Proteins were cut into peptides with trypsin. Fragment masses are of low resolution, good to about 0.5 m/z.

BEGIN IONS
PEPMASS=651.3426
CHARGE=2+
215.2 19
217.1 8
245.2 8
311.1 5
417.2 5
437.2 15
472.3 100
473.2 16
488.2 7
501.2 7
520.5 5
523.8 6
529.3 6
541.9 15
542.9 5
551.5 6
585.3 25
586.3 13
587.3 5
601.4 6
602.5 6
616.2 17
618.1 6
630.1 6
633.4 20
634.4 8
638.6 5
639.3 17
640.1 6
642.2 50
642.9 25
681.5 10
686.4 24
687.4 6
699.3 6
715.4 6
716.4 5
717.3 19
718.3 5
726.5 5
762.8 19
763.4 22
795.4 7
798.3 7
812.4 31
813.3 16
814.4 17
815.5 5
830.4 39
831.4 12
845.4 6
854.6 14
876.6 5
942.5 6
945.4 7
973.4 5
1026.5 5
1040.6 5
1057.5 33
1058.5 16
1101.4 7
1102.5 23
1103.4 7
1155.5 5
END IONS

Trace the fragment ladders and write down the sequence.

Given a precursor m/z of 651.3426 and a charge of 2+, the neutral mass equals 1300.671 Da.

y series from the C-terminal end, starting value H2O + H+ (19.018):
y? 472.3: +453.3 = residues not identified by this step
y? 585.3: +113.0 = L/I
y? 686.4: +101.1 = T
y? 814.4: +128.0 = K/Q
y? 942.5: +128.1 = K/Q
y? 1057.5: +115.0 = D
Delta mass, final y ion to intact peptide (MH+): 244.2 = maybe D + E, or F + P, or L/I + M, or M(+15.99) + P; order not shown

Start at 1.007 (a proton) and follow the b series from the N-terminus:
b2 245.2: +244.2 = maybe D + E, or F + P, or L/I + M, or M(+15.99) + P; order not shown
b4 488.2: +243.0 = maybe D + K/Q, or E + N, or G + W, or R + S; order not shown
b5 616.2: +128.0 = K/Q
b6 717.3: +101.1 = T
b7 830.4: +113.1 = L/I
b9 1026.5: +196.1 = maybe P + V; order not shown
b10 1155.5: +129.0 = E
Spacing between the final b ion and MH+ minus water: 128.2 = K/Q

Together the steps give (244.2 Da)D(K/Q)(K/Q)TL(196.1 Da)E(K/Q), with each open stretch written as its mass. L = Leu or Ile.

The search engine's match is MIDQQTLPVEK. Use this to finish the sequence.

The gap of 244.2 is MI, calculated 244.125.
The gap of 196.1 is PV, calculated 196.121.
Its calculated mass is 1300.670 Da, and the precursor gives 1300.671.

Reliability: very strong, 99%
Assigned peaks: 217.1 a2; 245.2 b2; 472.3 y4; 473.2 y4 iso1; 488.2 b4; 529.3 y9++; 585.3 y5; 586.3 y5 iso1; 616.2 b5; 642.2 precursor-H2O++; 686.4 y6; 687.4 y6 iso1; 699.3 b6-H2O; 717.3 b6; 718.3 b6 iso1; 812.4 b7-H2O; 814.4 y7; 815.5 y7 iso1; 830.4 b7; 831.4 b7 iso1; 942.5 y8; 1026.5 b9; 1040.6 y9-NH3; 1057.5 y9; 1058.5 y9 iso1; 1155.5 b10